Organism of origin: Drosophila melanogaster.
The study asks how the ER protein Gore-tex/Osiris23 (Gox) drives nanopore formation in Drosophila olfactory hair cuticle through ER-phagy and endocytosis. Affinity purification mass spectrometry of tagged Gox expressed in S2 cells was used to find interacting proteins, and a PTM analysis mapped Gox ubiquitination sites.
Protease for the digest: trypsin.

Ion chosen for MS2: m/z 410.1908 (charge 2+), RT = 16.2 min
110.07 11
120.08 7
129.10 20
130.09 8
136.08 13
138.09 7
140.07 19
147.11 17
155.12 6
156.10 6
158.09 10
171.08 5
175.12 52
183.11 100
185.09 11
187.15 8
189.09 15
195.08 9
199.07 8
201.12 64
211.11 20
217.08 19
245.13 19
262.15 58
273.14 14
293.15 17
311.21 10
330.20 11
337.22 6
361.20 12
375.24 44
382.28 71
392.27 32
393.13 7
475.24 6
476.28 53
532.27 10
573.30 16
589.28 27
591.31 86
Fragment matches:
| m/z | ion |
|---|---|
| 175.12 | y1 |
| 361.20 | y2 |
| 475.24 | y3 |
| 532.27 | y4 |
| 589.28 | y5 |
| 158.09 | y1-NH3 |
Best match: ETGGNWR
Conf.: 0.90
Other contenders: nothing close
Mods: none
Molecular formula: C34H50N12O12
Mass error: -0.1 ppm
Matched intensity: 13%
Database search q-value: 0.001
Organism: Drosophila melanogaster
Observed mass: 818.367 Da